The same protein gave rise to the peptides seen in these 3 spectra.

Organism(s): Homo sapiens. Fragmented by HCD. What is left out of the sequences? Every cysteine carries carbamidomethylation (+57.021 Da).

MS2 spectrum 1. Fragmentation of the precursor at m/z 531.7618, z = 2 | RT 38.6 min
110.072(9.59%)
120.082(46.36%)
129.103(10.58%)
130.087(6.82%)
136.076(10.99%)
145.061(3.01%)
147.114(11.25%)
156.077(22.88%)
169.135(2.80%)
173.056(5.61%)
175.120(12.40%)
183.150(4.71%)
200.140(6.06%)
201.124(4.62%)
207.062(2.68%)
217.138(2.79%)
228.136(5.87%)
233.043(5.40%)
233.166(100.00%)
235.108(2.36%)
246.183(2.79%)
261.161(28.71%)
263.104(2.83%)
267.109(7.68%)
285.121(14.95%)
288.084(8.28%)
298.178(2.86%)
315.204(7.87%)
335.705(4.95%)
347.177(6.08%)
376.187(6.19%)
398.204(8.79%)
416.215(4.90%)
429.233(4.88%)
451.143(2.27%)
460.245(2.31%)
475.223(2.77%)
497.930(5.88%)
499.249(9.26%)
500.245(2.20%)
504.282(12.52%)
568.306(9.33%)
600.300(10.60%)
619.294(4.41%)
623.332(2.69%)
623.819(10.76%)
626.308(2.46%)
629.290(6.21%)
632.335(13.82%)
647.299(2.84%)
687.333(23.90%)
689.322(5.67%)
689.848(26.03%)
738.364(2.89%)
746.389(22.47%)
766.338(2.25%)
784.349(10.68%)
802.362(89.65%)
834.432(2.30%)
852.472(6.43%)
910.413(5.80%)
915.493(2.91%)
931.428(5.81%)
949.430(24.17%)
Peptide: LFDSTTLEH [0.99]
Assigned peaks:
110.072(9.59%) [imm H]
120.082(46.36%) [imm F]
129.103(10.58%) [n/a]
130.087(6.82%) [n/a]
136.076(10.99%) [n/a]
145.061(3.01%) [n/a]
147.114(11.25%) [n/a]
156.077(22.88%) [y1]
169.135(2.80%) [n/a]
173.056(5.61%) [n/a]
175.120(12.40%) [n/a]
183.150(4.71%) [n/a]
200.140(6.06%) [n/a]
201.124(4.62%) [n/a]
207.062(2.68%) [n/a]
217.138(2.79%) [n/a]
228.136(5.87%) [n/a]
233.043(5.40%) [n/a]
233.166(100.00%) [a2]
235.108(2.36%) [internal-FD-28]
246.183(2.79%) [n/a]
261.161(28.71%) [b2]
263.104(2.83%) [internal-FD]
267.109(7.68%) [y2-18]
285.121(14.95%) [y2]
288.084(8.28%) [n/a]
298.178(2.86%) [n/a]
315.204(7.87%) [n/a]
335.705(4.95%) [n/a]
347.177(6.08%) [n/a]
376.187(6.19%) [b3]
398.204(8.79%) [y3]
416.215(4.90%) [n/a]
429.233(4.88%) [n/a]
451.143(2.27%) [n/a]
460.245(2.31%) [n/a]
475.223(2.77%) [y8^2+]
497.930(5.88%) [n/a]
499.249(9.26%) [y4]
500.245(2.20%) [n/a]
504.282(12.52%) [n/a]
568.306(9.33%) [n/a]
600.300(10.60%) [y5]
619.294(4.41%) [n/a]
623.332(2.69%) [n/a]
623.819(10.76%) [n/a]
626.308(2.46%) [n/a]
629.290(6.21%) [n/a]
632.335(13.82%) [n/a]
647.299(2.84%) [b6-18]
687.333(23.90%) [y6]
689.322(5.67%) [n/a]
689.848(26.03%) [n/a]
738.364(2.89%) [n/a]
746.389(22.47%) [n/a]
766.338(2.25%) [n/a]
784.349(10.68%) [y7-18]
802.362(89.65%) [y7]
834.432(2.30%) [n/a]
852.472(6.43%) [n/a]
910.413(5.80%) [n/a]
915.493(2.91%) [n/a]
931.428(5.81%) [y8-18]
949.430(24.17%) [y8]

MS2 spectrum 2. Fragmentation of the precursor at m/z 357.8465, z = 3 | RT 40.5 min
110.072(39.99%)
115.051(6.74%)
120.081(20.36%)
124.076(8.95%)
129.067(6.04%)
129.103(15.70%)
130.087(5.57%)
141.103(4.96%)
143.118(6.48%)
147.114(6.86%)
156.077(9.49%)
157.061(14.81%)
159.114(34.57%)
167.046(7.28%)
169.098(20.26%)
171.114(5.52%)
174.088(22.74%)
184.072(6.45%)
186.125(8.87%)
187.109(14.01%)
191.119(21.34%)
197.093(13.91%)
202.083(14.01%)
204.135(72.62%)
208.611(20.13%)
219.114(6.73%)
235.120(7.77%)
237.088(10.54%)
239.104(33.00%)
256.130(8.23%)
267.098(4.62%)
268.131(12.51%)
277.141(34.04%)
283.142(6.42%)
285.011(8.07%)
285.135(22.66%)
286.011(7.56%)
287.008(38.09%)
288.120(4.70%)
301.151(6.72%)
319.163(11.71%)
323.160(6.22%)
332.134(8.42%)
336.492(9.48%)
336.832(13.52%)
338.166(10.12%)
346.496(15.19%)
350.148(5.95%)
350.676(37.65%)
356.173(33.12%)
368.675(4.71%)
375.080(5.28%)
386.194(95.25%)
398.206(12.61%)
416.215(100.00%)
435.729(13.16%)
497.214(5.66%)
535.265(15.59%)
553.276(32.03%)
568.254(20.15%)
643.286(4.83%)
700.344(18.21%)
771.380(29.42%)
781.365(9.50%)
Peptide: NSVAFHPDGK [0.99]
Assigned peaks:
110.072(39.99%) [imm H]
115.051(6.74%) [n/a]
120.081(20.36%) [imm F]
124.076(8.95%) [n/a]
129.067(6.04%) [n/a]
129.103(15.70%) [y1-18]
130.087(5.57%) [y1-17]
141.103(4.96%) [n/a]
143.118(6.48%) [internal-VA-28]
147.114(6.86%) [y1]
156.077(9.49%) [n/a]
157.061(14.81%) [n/a]
159.114(34.57%) [n/a]
167.046(7.28%) [n/a]
169.098(20.26%) [n/a]
171.114(5.52%) [internal-VA]
174.088(22.74%) [a2]
184.072(6.45%) [b2-18]
186.125(8.87%) [y2-18]
187.109(14.01%) [y2-17]
191.119(21.34%) [internal-AF-28]
197.093(13.91%) [n/a]
202.083(14.01%) [b2]
204.135(72.62%) [y2]
208.611(20.13%) [y4^2+]
219.114(6.73%) [internal-AF]
235.120(7.77%) [internal-HP]
237.088(10.54%) [n/a]
239.104(33.00%) [n/a]
256.130(8.23%) [n/a]
267.098(4.62%) [n/a]
268.131(12.51%) [n/a]
277.141(34.04%) [y5^2+]
283.142(6.42%) [b3-18]
285.011(8.07%) [n/a]
285.135(22.66%) [internal-FH]
286.011(7.56%) [n/a]
287.008(38.09%) [n/a]
288.120(4.70%) [n/a]
301.151(6.72%) [b3]
319.163(11.71%) [y3]
323.160(6.22%) [n/a]
332.134(8.42%) [n/a]
336.492(9.48%) [n/a]
336.832(13.52%) [n/a]
338.166(10.12%) [n/a]
346.496(15.19%) [n/a]
350.148(5.95%) [internal-HPD]
350.676(37.65%) [y6^2+]
356.173(33.12%) [internal-AFH]
368.675(4.71%) [b7-17^2+]
375.080(5.28%) [n/a]
386.194(95.25%) [y7^2+]
398.206(12.61%) [y4-18]
416.215(100.00%) [y4]
435.729(13.16%) [y8^2+]
497.214(5.66%) [internal-FHPD]
535.265(15.59%) [y5-18]
553.276(32.03%) [y5]
568.254(20.15%) [n/a]
643.286(4.83%) [n/a]
700.344(18.21%) [y6]
771.380(29.42%) [y7]
781.365(9.50%) [n/a]

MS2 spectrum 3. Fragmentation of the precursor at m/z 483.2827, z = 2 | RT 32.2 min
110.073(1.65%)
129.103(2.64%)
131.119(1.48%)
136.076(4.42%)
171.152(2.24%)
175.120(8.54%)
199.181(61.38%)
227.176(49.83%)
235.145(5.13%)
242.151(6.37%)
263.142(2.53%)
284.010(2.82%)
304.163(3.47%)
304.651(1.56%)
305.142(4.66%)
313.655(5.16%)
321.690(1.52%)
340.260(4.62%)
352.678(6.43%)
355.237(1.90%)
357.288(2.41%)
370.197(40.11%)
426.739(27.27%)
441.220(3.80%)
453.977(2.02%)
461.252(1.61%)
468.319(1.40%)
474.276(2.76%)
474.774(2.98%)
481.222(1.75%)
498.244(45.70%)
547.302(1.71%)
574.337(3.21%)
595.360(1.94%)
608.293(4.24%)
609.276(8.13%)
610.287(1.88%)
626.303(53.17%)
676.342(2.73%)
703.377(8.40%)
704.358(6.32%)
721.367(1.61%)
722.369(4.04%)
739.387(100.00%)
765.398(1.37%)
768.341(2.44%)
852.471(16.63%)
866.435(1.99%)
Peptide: ILLQGHER [0.99]
Assigned peaks:
110.073(1.65%) [imm H]
129.103(2.64%) [n/a]
131.119(1.48%) [n/a]
136.076(4.42%) [n/a]
171.152(2.24%) [n/a]
175.120(8.54%) [y1]
199.181(61.38%) [a2]
227.176(49.83%) [b2]
235.145(5.13%) [n/a]
242.151(6.37%) [internal-LQ]
263.142(2.53%) [n/a]
284.010(2.82%) [n/a]
304.163(3.47%) [y2]
304.651(1.56%) [y5-18^2+]
305.142(4.66%) [y5-17^2+]
313.655(5.16%) [y5^2+]
321.690(1.52%) [n/a]
340.260(4.62%) [b3]
352.678(6.43%) [n/a]
355.237(1.90%) [internal-LLQ]
357.288(2.41%) [n/a]
370.197(40.11%) [y6^2+]
426.739(27.27%) [y7^2+]
441.220(3.80%) [y3]
453.977(2.02%) [n/a]
461.252(1.61%) [n/a]
468.319(1.40%) [b4]
474.276(2.76%) [precursor-18^2+]
474.774(2.98%) [precursor-18^2+ M+1]
481.222(1.75%) [y4-17]
498.244(45.70%) [y4]
547.302(1.71%) [n/a]
574.337(3.21%) [n/a]
595.360(1.94%) [n/a]
608.293(4.24%) [y5-18]
609.276(8.13%) [y5-17]
610.287(1.88%) [n/a]
626.303(53.17%) [y5]
676.342(2.73%) [n/a]
703.377(8.40%) [n/a]
704.358(6.32%) [n/a]
721.367(1.61%) [n/a]
722.369(4.04%) [n/a]
739.387(100.00%) [y6]
765.398(1.37%) [n/a]
768.341(2.44%) [n/a]
852.471(16.63%) [y7]
866.435(1.99%) [n/a]

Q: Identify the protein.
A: Eukaryotic translation initiation factor 3 subunit I (EIF3I, Q13347).

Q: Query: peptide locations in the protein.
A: ILLQGHER (4-11), LFDSTTLEH (214-222), NSVAFHPDGK (289-298).

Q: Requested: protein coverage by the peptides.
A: Coverage: 27 of 325 residues, 8%.